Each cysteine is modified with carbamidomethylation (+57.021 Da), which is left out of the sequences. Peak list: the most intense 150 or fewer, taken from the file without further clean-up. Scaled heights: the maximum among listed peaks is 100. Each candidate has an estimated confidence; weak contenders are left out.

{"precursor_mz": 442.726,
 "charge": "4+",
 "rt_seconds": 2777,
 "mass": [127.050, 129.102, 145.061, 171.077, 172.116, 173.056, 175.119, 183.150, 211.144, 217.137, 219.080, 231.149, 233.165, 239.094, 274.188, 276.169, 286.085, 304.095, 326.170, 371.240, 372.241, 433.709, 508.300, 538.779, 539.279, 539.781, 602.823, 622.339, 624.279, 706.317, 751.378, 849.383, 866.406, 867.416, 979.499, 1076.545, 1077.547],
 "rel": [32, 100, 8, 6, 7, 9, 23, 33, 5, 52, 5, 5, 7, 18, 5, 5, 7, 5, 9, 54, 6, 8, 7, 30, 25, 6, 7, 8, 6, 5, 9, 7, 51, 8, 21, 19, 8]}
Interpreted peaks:
m/z 175.119: y(1)
m/z 274.188: y(2)
m/z 371.240: y(3)
m/z 508.300: y(4)
m/z 622.339: y(5)
m/z 751.378: y(6)
m/z 866.406: y(7)
m/z 433.709: y(7)²⁺
m/z 979.499: y(8)
m/z 1076.545: y(9)
m/z 538.779: y(9)²⁺
m/z 602.823: y(10)²⁺
m/z 173.056: b(2)
m/z 304.095: b(3)
m/z 849.383: y(7)-NH3
m/z 286.085: b(3)-H2O
m/z 145.061: a(2)
m/z 183.150: internal PI-CO
m/z 211.144: internal PI
m/z 276.169: internal FK
m/z 326.170: internal PID
m/z 706.317: internal PIDENH
m/z 372.241: y(3) 13C
m/z 539.279: y(9)²⁺ 13C
m/z 539.781: y(9)²⁺ 13C2
m/z 867.416: y(7) 13C
m/z 1077.547: y(9) 13C
Candidates, best first:
1. GDMLFKPIDENHPVR, 0.99
Formula: C78H122N22O23S
Theoretical neutral mass: 1766.8774 Da
Protein match: DNA translocase FtsK (ftsK, Q8DSX7)
Residues: 662-676
Residues whose order the peaks leave open: G1-D2, L4-F5

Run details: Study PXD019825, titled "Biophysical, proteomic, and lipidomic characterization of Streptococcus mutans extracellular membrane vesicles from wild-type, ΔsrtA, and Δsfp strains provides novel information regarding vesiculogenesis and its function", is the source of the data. Source organism: Streptococcus mutans serotype C. Recorded for this sample: material: cytoplasmic membrane; medium: Terleckyj defined medium; genotype: sfp deletion. For digestion, trypsin was used. Measurements were performed with Q Exactive HF as the instrument.